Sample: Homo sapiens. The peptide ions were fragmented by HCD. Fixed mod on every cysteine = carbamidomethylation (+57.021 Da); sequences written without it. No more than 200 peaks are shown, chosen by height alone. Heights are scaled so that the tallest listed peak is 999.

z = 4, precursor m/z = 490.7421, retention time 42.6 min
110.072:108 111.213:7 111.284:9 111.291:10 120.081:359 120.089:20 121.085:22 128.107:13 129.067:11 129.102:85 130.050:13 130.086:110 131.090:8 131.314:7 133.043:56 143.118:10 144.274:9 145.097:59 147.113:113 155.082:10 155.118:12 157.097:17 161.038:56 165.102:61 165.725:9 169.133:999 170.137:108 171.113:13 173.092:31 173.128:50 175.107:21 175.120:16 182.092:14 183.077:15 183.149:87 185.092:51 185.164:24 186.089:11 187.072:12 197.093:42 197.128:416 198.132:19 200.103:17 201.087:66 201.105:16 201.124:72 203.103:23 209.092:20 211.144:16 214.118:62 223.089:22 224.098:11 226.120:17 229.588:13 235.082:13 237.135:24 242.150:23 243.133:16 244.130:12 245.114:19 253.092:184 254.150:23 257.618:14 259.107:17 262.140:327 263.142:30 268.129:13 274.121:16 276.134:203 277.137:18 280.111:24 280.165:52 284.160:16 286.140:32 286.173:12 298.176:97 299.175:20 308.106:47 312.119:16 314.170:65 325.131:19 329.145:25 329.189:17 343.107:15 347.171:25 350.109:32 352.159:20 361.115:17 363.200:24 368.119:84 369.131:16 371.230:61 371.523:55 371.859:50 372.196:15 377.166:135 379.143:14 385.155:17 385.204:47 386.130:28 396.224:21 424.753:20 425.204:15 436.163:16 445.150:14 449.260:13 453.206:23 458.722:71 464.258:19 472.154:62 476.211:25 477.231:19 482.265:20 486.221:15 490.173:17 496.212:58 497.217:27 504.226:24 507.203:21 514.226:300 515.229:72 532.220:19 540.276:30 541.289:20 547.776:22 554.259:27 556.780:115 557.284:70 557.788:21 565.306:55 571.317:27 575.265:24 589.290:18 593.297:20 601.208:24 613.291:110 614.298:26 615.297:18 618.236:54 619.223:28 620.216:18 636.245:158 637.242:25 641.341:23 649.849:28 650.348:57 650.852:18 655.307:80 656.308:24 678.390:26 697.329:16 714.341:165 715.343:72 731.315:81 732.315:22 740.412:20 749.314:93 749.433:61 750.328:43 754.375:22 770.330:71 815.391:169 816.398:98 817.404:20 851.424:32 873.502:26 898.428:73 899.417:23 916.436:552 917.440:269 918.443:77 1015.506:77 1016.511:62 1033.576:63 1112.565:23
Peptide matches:
  CFQAEIVPVTTTVHDDK	high, 99%
Modifications: only the fixed ones
Elemental formula: C85H134N22O29S
Error: -0.8 ppm
Explained intensity: 74%
Cleavages seen: 14 of 16
Protein match: 3-ketoacyl-CoA thiolase, peroxisomal (ACAA1, P09110)
Organism: Homo sapiens
Observed mass: 1958.939 Da
Assignments: 110.07 immonium H, 120.08 immonium F, 121.09 immonium F M+1, 129.10 y1-H2O, 130.09 y1-NH3, 131.09 y1-NH3 M+1, 133.04 a1, 147.11 y1, 169.13 internal-VP-CO, 170.14 internal-VP-CO M+1, 173.09 internal-AE-CO, 173.13 internal-VT-CO, 175.11 internal-TT-CO, 183.08 internal-AE-H2O, 185.09 internal-TT-H2O, 197.13 internal-VP, 198.13 internal-VP M+1, 200.10 internal-QA, 201.09 internal-AE, 201.12 internal-VT, 203.10 internal-TT, 237.14 internal-VH, 243.13 internal-EI, 244.13 y2-H2O, 245.11 y2-NH3, 253.09 internal-HD, 257.62 y4++, 262.14 y2, 263.14 y2 M+1, 276.13 internal-FQ, 277.14 internal-FQ M+1, 280.11 a2, 280.17 internal-PVT-H2O, 298.18 internal-PVT, 308.11 b2, 314.17 internal-AEI, 329.15 internal-QAE, 347.17 internal-FQA, 352.16 internal-VHD, 368.12 internal-HDD, 371.52 y10+++, 371.86 y10+++ M+1, 372.20 y10+++ M+2, 377.17 y3, 436.16 b3, 453.21 internal-TVHD, 458.72 y8++, 476.21 internal-FQAE, 496.21 y4-H2O, 497.22 y4-H2O M+1, 507.20 b4, 514.23 y4, 515.23 y4 M+1, 547.78 y10-H2O++, 556.78 y10++, 557.28 y10++ M+1, 557.79 y10++ M+2, 613.29 y5, 614.30 y5 M+1, 615.30 y5 M+2, 618.24 b5-H2O, 619.22 b5-NH3, 636.25 b5, 714.34 y6, 715.34 y6 M+1, 731.32 b6-H2O, 732.32 b6-H2O M+1, 815.39 y7, 816.40 y7 M+1, 817.40 y7 M+2, 898.43 y8-H2O, 899.42 y8-NH3, 916.44 y8, 917.44 y8 M+1, 918.44 y8 M+2, 1015.51 y9, 1016.51 y9 M+1, 1112.57 y10